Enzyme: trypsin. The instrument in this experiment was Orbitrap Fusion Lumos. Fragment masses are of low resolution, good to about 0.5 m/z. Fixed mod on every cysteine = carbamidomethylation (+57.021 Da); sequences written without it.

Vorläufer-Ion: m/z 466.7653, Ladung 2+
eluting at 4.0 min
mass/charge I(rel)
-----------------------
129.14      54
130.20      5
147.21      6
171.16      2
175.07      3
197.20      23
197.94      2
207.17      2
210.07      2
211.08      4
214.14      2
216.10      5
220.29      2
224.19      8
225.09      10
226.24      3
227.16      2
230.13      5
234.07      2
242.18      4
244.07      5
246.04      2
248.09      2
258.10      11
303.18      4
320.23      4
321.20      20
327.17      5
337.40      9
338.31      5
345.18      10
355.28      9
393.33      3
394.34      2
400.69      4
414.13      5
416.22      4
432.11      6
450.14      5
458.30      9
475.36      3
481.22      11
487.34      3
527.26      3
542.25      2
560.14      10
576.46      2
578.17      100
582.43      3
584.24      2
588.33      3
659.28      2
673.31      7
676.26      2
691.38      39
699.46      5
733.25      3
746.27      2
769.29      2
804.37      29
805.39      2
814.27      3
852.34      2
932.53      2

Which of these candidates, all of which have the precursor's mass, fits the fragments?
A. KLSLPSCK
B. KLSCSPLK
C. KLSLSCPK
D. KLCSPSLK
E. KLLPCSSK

E, i.e. KLLPCSSK. The counts of b and y ions that match are 7 for A, 8 for B, 8 for C, 7 for D and 12 for E.

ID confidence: confident
Ions assigned:
- y1-H2O, 129.14
- y1, 147.21
- y2-H2O, 216.10
- b2-H2O, 224.19
- b2-NH3, 225.09
- y2, 234.07
- b2, 242.18
- y3-H2O, 303.18
- y3, 321.20
- b3-H2O or y6-H2O^2, 337.40
- b3, 355.28
- y4, 481.22
- y5, 578.17
- y6-H2O, 673.31
- y6, 691.38
- b6, 699.46
- y7, 804.37
- y7+i, 805.39